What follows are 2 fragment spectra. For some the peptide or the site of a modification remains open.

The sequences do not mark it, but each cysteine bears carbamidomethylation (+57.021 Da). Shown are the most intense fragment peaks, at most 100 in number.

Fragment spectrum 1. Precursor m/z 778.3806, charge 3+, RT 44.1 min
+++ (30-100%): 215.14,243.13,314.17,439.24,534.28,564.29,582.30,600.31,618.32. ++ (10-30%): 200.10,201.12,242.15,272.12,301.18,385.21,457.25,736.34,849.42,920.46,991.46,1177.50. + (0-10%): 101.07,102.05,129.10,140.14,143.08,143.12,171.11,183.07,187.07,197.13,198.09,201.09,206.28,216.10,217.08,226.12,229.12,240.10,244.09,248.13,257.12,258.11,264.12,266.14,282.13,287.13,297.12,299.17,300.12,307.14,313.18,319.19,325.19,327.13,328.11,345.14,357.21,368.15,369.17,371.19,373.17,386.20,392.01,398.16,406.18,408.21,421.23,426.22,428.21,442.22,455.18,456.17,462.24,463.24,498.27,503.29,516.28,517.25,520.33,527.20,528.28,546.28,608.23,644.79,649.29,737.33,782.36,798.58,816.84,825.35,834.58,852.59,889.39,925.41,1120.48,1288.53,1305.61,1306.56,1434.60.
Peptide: LEAAVAQSEQQGEAALSDARCK via the M+1 peak
Confidence: 0.75
Alternatives: LEAAVAQSEQ[+0.9840]QGEAALSDARCK (prob. 0.20)
Identified fragments for the leading candidate: 101.07 = Imm-Q, 102.05 = Imm-E, 129.10 = y1-H2O, 215.14 = a2, 240.10 = int. GEA-H2O, 242.15 = int. AAV, 243.13 = b2, 258.11 = int. GEA, 272.12 = int. EAA, 287.13 = int. AQS, 299.17 = int. VAQ, 307.14 = y2, 313.18 = int. AAVA, 314.17 = b3, 327.13 = int. QSE-H2O, 345.14 = int. QSE, 357.21 = a4, 385.21 = b4, 386.20 = int. VAQS, 463.24 = y3, 517.25 = y4-NH3, 534.28 = y4, 736.34 = y6, 849.42 = y7, 889.39 = y16^2, 920.46 = y8, 1305.61 = y12

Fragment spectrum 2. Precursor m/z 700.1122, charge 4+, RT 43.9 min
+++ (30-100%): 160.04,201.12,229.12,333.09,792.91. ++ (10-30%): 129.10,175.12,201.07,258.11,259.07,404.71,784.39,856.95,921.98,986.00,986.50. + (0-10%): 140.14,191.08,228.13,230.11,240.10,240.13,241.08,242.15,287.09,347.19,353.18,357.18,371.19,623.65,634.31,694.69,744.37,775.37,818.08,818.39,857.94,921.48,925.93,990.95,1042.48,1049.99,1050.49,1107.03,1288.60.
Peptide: DLVQELQEEKPSSSHLVSRPSTSSR via the M+1 peak
Confidence: 0.85
Alternatives: none
Modifications: none
Intensity explained: 41%
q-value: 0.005
Residues the ladder does not order: D1-L2, V3-Q7, P11-R19, P20-S24
Identified fragments: 175.12 = y1, 201.12 = a2, 229.12 = b2, 353.18 = int. QEL-H2O, 357.18 = int. VQE, 371.19 = int. QEL, 634.31 = y6, 784.39 = y15-NH3^2, 792.91 = y15^2, 856.95 = y16^2, 921.48 = y17^2, 921.98 = y17^2+i, 986.00 = y18^2, 986.50 = y18^2+i

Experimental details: Sample origin: Homo sapiens. Sample details: material: reconstituted MLL1-WRAD complex bound to H2B-ubiquitinated nucleosome; treatment: BS3 crosslinking. Proteolysis was carried out with trypsin. The instrument used was LTQ Orbitrap Elite.